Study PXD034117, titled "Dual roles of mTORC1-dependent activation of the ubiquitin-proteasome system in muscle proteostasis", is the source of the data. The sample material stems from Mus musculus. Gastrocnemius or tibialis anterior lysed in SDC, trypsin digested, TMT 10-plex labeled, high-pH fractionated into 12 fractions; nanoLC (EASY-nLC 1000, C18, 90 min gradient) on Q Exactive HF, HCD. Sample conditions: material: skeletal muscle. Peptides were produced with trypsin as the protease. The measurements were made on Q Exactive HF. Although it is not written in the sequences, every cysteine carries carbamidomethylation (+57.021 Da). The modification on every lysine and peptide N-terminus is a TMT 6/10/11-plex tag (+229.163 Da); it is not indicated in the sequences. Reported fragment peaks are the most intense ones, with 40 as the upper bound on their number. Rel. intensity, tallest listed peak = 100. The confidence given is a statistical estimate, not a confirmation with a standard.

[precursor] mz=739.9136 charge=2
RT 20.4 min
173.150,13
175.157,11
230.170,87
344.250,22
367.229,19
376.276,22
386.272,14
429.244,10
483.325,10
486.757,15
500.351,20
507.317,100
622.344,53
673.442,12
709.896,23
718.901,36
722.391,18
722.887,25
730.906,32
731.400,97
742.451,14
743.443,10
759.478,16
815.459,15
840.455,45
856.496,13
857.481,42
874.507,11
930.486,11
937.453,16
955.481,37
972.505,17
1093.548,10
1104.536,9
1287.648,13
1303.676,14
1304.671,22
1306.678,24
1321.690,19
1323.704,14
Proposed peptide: RRAEDDMK
Confidence: confident, 99%
Other contenders: -
Molecular formula: C55[13C]8H109N17[15N]2O19S | Calculated mass: 1477.8077 Da | Explained intensity: 60% | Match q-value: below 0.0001 | Protein's organism: Mus musculus | Order not fixed by the main ion series: A3-E4
Marked peaks: 230.170 tag ion, 376.276 y1, 386.272 b1, 429.244 b5^2+, 486.757 b6^2+, 507.317 y2, 622.344 y3, 730.906 precursor-H2O^2+, 731.400 precursor-NH3^2+, 742.451 b4, 840.455 b5-NH3, 857.481 b5, 937.453 y6, 955.481 b6-NH3, 972.505 b6, 1093.548 y7